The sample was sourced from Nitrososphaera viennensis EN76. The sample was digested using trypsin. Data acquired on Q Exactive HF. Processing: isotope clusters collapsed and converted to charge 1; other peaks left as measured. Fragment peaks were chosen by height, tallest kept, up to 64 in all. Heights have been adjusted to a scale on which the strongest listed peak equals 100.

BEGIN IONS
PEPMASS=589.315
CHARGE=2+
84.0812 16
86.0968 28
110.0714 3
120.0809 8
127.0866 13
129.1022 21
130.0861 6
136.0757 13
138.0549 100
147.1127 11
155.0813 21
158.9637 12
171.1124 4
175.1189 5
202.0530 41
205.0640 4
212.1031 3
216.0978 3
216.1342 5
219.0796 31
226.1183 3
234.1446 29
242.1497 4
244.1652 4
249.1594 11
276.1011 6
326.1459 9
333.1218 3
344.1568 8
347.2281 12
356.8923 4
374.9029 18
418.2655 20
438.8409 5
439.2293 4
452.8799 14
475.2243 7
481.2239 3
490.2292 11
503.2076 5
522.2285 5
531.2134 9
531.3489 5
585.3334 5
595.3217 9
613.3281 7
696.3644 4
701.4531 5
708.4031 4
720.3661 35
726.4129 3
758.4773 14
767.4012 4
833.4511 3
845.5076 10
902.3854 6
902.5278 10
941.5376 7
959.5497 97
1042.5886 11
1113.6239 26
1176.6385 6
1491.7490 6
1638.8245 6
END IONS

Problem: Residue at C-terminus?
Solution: K = lysine.

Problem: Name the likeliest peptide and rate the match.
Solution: AM(+15.99)GGSGLGLAISK (confidence 99%)

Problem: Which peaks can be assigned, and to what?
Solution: 84.08 [immonium K-NH3], 86.10 [immonium L/I], 129.10 [y1-H2O], 130.09 [y1-NH3], 147.11 [y1], 155.08 [b2-CH4SO], 212.10 [b3-CH4SO], 216.13 [y2-H2O], 219.08 [b2], 234.14 [y2], 242.15 [internal GLA], 276.10 [b3], 333.12 [b4], 347.23 [y3], 418.27 [y4], 531.35 [y5], 696.36 [b9-CH4SO], 701.45 [y7], 758.48 [y8], 767.40 [b10-CH4SO], 845.51 [y9], 902.53 [y10], 941.54 [y11-H2O], 959.55 [y11], 1042.59 [y12-CH4SO]

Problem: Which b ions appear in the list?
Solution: b2, b3 and b4.